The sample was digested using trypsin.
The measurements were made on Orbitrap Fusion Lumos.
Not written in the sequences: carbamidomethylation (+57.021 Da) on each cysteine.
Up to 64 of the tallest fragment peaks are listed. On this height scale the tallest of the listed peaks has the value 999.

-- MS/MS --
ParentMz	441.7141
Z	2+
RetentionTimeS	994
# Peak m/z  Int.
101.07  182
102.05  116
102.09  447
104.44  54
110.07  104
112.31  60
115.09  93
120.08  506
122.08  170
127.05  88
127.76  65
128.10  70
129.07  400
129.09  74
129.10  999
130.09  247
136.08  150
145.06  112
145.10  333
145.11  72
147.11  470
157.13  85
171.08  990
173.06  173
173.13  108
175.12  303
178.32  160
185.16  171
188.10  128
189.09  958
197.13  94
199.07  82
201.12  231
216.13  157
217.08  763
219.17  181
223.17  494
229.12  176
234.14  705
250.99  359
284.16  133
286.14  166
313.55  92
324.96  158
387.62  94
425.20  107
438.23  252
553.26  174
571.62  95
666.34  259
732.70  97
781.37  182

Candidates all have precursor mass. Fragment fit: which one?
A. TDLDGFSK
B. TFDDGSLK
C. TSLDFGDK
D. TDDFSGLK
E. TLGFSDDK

Choice A, TDLDGFSK. In terms of matched b and y ions, the counts are 7 for A, 2 for B, 3 for C, 4 for D and 2 for E.

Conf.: 99%
Fragment matches: imm. F at 120.08, y1-H2O at 129.10, y1-NH3 at 130.09, y1 at 147.11, a2 at 189.09, b2-H2O at 199.07, y2-H2O at 216.13, b2 at 217.08, y2 at 234.14, int(LDG) at 286.14, y4 at 438.23, y5 at 553.26, y6 at 666.34, y7 at 781.37